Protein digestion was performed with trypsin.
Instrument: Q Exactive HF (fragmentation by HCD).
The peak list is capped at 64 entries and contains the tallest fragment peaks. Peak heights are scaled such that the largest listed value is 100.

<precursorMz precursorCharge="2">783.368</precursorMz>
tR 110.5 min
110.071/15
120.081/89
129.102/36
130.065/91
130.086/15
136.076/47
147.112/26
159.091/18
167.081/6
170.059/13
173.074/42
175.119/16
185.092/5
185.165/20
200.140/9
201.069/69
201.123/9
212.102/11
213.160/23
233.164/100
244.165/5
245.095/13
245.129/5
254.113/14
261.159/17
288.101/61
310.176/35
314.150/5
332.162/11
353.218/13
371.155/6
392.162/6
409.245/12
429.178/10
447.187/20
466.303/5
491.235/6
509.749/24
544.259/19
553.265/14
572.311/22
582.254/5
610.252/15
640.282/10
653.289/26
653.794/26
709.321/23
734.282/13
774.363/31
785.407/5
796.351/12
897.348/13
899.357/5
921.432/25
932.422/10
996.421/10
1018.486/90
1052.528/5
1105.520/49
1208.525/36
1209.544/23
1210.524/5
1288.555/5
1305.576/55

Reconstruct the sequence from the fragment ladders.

Precursor (2+) at m/z 783.368: neutral mass 1564.721 Da.

y ladder from the C-terminus, baseline water + proton = 19.018:
y1 147.112: +128.094 = K
y2 310.176: +163.064 = Y
y3 409.245: +99.069 = V
y4 572.311: +163.066 = Y
y6 774.363: +202.052 = a gap that could be D + S
y7 921.432: +147.069 = F
y8 1018.486: +97.054 = P
y9 1105.520: +87.034 = S
y10 1208.525: +103.005 = C
y11 1305.576: +97.051 = P
From the final y ion to the whole peptide (MH+): 260.15 = a gap that could be F + L/I

Combined: <260.15>PCSPF<202.052>YVYK. These steps give only the mass of each gap.

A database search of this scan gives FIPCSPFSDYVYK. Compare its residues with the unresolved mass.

The gap of 260.15 is FI, calculated 260.152.
The gap of 202.052 is SD, calculated 202.059.
The peptide's calculated mass is 1564.727 Da.

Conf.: high
Interpreted peaks: [(147.112, "y1 +K"), (310.176, "y2 +Y"), (409.245, "y3 +V"), (572.311, "y4 +Y"), (774.363, "y6 +SD"), (921.432, "y7 +F"), (1018.486, "y8 +P"), (509.749, "y8 2+"), (1105.520, "y9 +S"), (553.265, "y9 2+"), (1208.525, "y10 +C"), (1305.576, "y11 +P"), (653.289, "y11 2+"), (261.159, "b2 +FI"), (129.102, "y1-H2O"), (130.086, "y1-NH3"), (544.259, "y9-H2O 2+"), (1288.555, "y11-NH3"), (233.164, "a2"), (167.081, "internal SP-H2O"), (173.074, "internal PC-CO"), (185.092, "internal SP"), (201.069, "internal PC"), (245.129, "internal PF"), (288.101, "internal PCS"), (314.150, "internal IPC"), (332.162, "internal SPF"), (447.187, "internal PFSD"), (610.252, "internal PFSDY"), (709.321, "internal PFSDYV"), (120.081, "immonium F"), (136.076, "immonium Y"), (653.794, "y11 2+ 13C")]